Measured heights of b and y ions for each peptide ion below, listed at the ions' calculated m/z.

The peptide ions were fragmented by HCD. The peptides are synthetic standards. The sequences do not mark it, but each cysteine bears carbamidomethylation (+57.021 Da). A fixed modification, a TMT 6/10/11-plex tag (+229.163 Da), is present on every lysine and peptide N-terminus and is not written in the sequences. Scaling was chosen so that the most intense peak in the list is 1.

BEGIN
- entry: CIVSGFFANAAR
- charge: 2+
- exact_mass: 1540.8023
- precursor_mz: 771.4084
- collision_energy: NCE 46
Product m/z	Rel. Int.	Annotation
175.119	0.640	y1
246.156	0.080	y2
317.193	0.090	y3
390.201	1.000	b1
431.236	0.050	y4
502.273	0.090	y5
503.285	0.440	b2
602.353	0.260	b3
649.342	0.050	y6
689.385	0.150	b4
746.407	0.520	b5
796.410	0.020	y7
853.432	0.050	y8
893.475	0.320	b6
940.464	0.080	y9
1039.532	0.060	y10
1040.544	0.080	b7
1152.616	0.040	y11
END

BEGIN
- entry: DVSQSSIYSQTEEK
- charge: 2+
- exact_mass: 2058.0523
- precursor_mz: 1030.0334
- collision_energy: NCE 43
Product m/z	Rel. Int.	Annotation
345.197	1.000	b1
376.276	0.240	y1
444.266	0.340	b2
505.318	0.160	y2
531.298	0.270	b3
634.361	0.090	y3
659.356	0.220	b4
735.409	0.140	y4
746.388	0.240	b5
833.420	0.330	b6
946.504	0.130	b7
950.499	0.060	y6
1113.562	0.090	y7
END

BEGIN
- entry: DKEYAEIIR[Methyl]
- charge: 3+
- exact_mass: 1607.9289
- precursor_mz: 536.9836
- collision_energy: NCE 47
Product m/z	Rel. Int.	Annotation
189.135	1.000	y1
302.219	0.070	y2
345.197	0.280	b1
351.731	0.040	b2^2
415.303	0.160	y3
416.252	0.330	b3^2
497.784	0.350	b4^2
533.303	0.350	b5^2
544.345	0.070	y4
597.824	0.420	b6^2
615.382	0.110	y5
632.877	0.060	y8^2
778.446	0.110	y6
907.488	0.090	y7
1065.598	0.030	b5
1194.641	0.040	b6
END

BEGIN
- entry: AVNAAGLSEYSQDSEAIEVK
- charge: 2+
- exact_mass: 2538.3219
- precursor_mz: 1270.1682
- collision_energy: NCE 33
Product m/z	Rel. Int.	Annotation
301.207	0.430	b1
376.276	1.000	y1
400.276	0.500	b2
475.344	0.720	y2
514.319	0.560	b3
585.356	0.650	b4
604.387	0.810	y3
656.393	0.710	b5
713.414	0.550	b6
717.471	0.310	y4
788.508	0.390	y5
826.498	0.590	b7
913.530	0.200	b8
917.551	0.120	y6
1004.583	0.690	y7
1042.573	0.420	b9
1119.609	0.190	y8
1205.636	0.290	b10
1247.668	0.150	y9
1292.668	0.140	b11
1334.700	0.290	y10
1420.727	0.070	b12
1497.763	0.210	y11
1535.754	0.260	b13
1622.786	0.050	b14
1626.806	0.090	y12
1713.838	0.140	y13
1751.828	0.060	b15
1883.944	0.090	y15
END

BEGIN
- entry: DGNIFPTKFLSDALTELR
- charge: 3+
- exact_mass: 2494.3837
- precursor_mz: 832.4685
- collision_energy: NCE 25
Product m/z	Rel. Int.	Annotation
175.119	0.206	y1
288.203	0.474	y2
345.197	0.752	b1
629.346	0.124	b4
666.390	0.196	b8^2
702.414	0.598	y6
739.924	0.093	b9^2
761.446	0.082	y11^2
776.414	0.206	b5
796.466	0.155	b10^2
839.982	0.103	b11^2
860.496	0.206	y13^2
897.496	1.000	b12^2
904.473	0.124	y8
934.030	0.144	y14^2
989.556	0.113	b14^2
990.572	0.186	y15^2
1040.080	0.113	b15^2
1076.104	1.000	y17^2
1104.601	0.608	b16^2
1161.143	0.206	b17^2
1164.626	0.072	y10
END

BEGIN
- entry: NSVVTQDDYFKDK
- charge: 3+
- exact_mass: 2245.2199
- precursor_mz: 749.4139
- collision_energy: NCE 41
Product m/z	Rel. Int.	Annotation
344.213	0.490	b1
376.276	0.990	y1
424.784	0.050	y3^2
431.245	1.000	b2
491.303	0.320	y2
498.318	0.060	y4^2
530.314	0.910	b3
579.850	0.300	y5^2
629.382	0.540	b4
637.363	0.170	y6^2
694.877	0.040	y7^2
730.430	0.190	b5
758.906	0.030	y8^2
809.430	0.100	y9^2
848.561	0.130	y3
858.488	0.070	b6
935.983	0.030	b12^2
973.515	0.190	b7
995.629	0.100	y4
1088.542	0.310	b8
1158.692	0.070	y5
1251.605	0.070	b9
1273.719	0.050	y6
1398.674	0.050	b10
1617.852	0.050	y9
END

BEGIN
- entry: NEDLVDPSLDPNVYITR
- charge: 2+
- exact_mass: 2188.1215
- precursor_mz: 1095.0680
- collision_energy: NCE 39
Product m/z	Rel. Int.	Annotation
175.119	0.080	y1
276.167	0.030	y2
344.213	0.090	b1
389.251	0.020	y3
473.256	0.080	b2
552.314	0.030	y4
588.283	0.480	b3
651.382	0.020	y5
701.367	0.160	b4
800.435	0.110	b5
801.430	0.020	y14^2
862.478	1.000	y7
915.462	0.410	b6
977.505	0.010	y8
1099.547	0.010	b8
1274.674	0.230	y11
1327.658	0.070	b10
1389.701	0.020	y12
END

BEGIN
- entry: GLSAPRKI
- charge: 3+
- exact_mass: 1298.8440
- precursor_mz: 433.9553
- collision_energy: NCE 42
Product m/z	Rel. Int.	Annotation
132.102	0.070	y1
287.192	0.300	b1
371.760	0.060	y4^2
400.276	0.540	b2
406.253	0.100	b6^2
407.279	0.050	y5^2
450.795	0.080	y6^2
487.308	1.000	b3
489.360	0.370	y2
558.345	0.440	b4
655.398	0.020	b5
742.514	0.030	y4
811.499	0.040	b6
900.583	0.040	y6
END

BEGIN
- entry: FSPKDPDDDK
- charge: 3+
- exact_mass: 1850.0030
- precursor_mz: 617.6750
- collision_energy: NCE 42
Product m/z	Rel. Int.	Annotation
376.276	0.570	y1
377.239	0.290	b1
459.794	0.050	b4^2
464.271	0.270	b2
491.303	0.290	y2
517.308	1.000	b5^2
606.330	0.240	y3
623.348	0.100	b7^2
645.851	0.010	y7^2
680.861	0.070	b8^2
694.377	0.120	y8^2
721.357	0.050	y4
737.893	0.100	y9^2
738.375	0.110	b9^2
818.409	0.660	y5
933.436	0.050	y6
1033.608	0.030	b5
END

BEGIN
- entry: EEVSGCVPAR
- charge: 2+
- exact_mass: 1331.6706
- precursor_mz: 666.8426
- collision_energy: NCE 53
Product m/z	Rel. Int.	Annotation
175.119	1.000	y1
246.156	0.060	y2
343.209	0.310	y3
359.213	0.510	b1
442.277	0.050	y4
488.255	0.750	b2
587.324	0.230	b3
602.308	0.010	y5
659.329	0.030	y6
674.356	0.160	b4
731.377	0.150	b5
746.361	0.030	y7
845.430	0.040	y8
891.408	0.050	b6
974.472	0.010	y9
END

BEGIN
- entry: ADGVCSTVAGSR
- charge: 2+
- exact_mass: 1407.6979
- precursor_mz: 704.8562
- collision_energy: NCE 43
Product m/z	Rel. Int.	Annotation
175.119	0.790	y1
262.151	0.120	y2
301.207	0.380	b1
319.172	0.210	y3
390.210	0.320	y4
416.234	0.950	b2
473.256	0.660	b3
489.278	0.190	y5
572.324	0.830	b4
590.326	0.120	y6
677.358	0.180	y7
732.355	0.350	b5
819.387	0.260	b6
837.388	0.210	y8
920.435	0.410	b7
936.457	0.070	y9
993.478	1.000	y10
1019.503	0.120	b8
1090.540	0.070	b9
1108.505	0.160	y11
1147.562	0.030	b10
1234.594	0.120	b11
END

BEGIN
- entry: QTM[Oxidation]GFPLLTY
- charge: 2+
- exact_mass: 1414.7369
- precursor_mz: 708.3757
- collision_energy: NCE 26
Product m/z	Rel. Int.	Annotation
182.081	0.050	y1
283.129	0.260	y2
396.213	0.030	y3
606.350	0.150	y5
663.333	0.090	b4
810.402	1.000	b5
1020.539	0.600	b7
1133.623	0.360	b8
END

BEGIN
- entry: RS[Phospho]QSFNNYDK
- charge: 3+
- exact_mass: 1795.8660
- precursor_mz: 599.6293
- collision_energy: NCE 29
Product m/z	Rel. Int.	Annotation
193.639	0.080	b1^2
277.138	0.200	b2^2
341.168	0.080	b3^2
376.276	0.830	y1
384.684	0.210	b4^2
458.218	0.120	b5^2
491.303	1.000	y2
515.239	0.650	b6^2
558.780	0.040	y7^2
572.261	0.740	b7^2
653.793	0.370	b8^2
711.306	0.340	b9^2
768.409	0.340	y4
882.452	0.340	y5
1029.520	0.190	y6
1116.552	0.080	y7
END

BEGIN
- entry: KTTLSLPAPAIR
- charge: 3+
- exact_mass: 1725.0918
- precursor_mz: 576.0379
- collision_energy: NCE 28
Product m/z	Rel. Int.	Annotation
175.119	0.240	y1
228.650	0.010	y4^2
294.218	0.060	b1^2
312.695	0.120	y6^2
344.742	0.060	b2^2
369.237	0.010	y7^2
395.265	0.180	b3^2
451.807	0.220	b4^2
456.293	0.080	y4
495.323	0.390	b5^2
527.330	0.020	y5
551.865	1.000	b6^2
600.392	0.040	b7^2
624.383	0.640	y6
635.910	0.270	b8^2
719.955	0.190	b10^2
737.467	0.040	y7
776.497	0.080	b11^2
824.499	0.120	y8
937.583	0.040	y9
989.640	0.020	b5
1038.631	0.020	y10
1102.724	0.030	b6
1139.678	0.020	y11
END